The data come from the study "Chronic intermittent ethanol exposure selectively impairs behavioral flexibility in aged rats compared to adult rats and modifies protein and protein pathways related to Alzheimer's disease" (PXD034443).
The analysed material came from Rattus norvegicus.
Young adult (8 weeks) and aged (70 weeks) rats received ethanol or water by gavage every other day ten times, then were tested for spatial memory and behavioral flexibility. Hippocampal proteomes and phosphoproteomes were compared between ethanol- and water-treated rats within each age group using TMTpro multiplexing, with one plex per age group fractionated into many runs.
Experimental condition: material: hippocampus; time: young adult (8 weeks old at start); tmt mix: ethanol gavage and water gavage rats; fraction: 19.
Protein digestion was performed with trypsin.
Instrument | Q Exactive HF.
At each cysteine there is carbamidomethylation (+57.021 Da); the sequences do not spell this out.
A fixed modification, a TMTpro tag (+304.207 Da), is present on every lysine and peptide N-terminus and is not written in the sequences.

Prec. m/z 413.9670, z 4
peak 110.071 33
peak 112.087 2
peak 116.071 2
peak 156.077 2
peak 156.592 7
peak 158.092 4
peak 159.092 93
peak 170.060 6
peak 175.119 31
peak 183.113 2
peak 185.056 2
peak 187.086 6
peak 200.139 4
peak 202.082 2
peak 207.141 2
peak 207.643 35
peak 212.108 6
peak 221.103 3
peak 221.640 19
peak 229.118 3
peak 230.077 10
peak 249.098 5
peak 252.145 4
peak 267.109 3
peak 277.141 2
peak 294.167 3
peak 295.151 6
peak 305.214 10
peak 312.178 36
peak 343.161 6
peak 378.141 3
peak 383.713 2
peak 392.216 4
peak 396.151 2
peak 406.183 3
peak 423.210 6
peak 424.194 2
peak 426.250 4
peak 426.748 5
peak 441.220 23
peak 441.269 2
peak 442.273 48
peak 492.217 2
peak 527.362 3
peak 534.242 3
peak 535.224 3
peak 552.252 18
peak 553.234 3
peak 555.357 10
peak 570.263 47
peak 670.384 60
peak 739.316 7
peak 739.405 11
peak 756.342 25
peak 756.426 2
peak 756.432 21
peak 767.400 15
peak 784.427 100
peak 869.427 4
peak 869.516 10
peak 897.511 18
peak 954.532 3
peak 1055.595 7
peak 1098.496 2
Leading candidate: HLDNLWEEHR, 99%
Chemical formula: C67[13C]7H110N20[15N]2O21
Precursor mass error: -0.2 ppm
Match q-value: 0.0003
Observed mass: 1651.839 Da
Order not shown by the fragments: none
Ion assignments: {"784.43": "b4", "159.09": "Imm-W", "670.38": "b3", "442.27": "b1", "570.26": "y4", "312.18": "y2", "110.07": "Imm-H", "175.12": "y1", "756.34": "y5", "441.22": "y3", "756.43": "a4", "221.64": "b1(2+)", "552.25": "y4-H2O", "897.51": "b5", "767.40": "b4-NH3", "869.52": "a5", "555.36": "b2", "305.21": "cleaved tag", "230.08": "internal DN", "739.32": "y5-NH3", "156.59": "y2(2+)", "423.21": "y3-H2O", "295.15": "y2-NH3", "212.11": "y3-H2O(2+)", "343.16": "internal LDN", "249.10": "internal EH-H2O", "158.09": "y1-NH3", "869.43": "y6", "527.36": "a2", "267.11": "internal EH", "229.12": "internal LD", "378.14": "internal EEH-H2O", "294.17": "y2-H2O", "553.23": "y4-NH3", "112.09": "Imm-R-NH3", "396.15": "internal EEH", "424.19": "y3-NH3", "383.71": "b4-H2O(2+)", "202.08": "internal DN-CO", "1098.50": "y8"}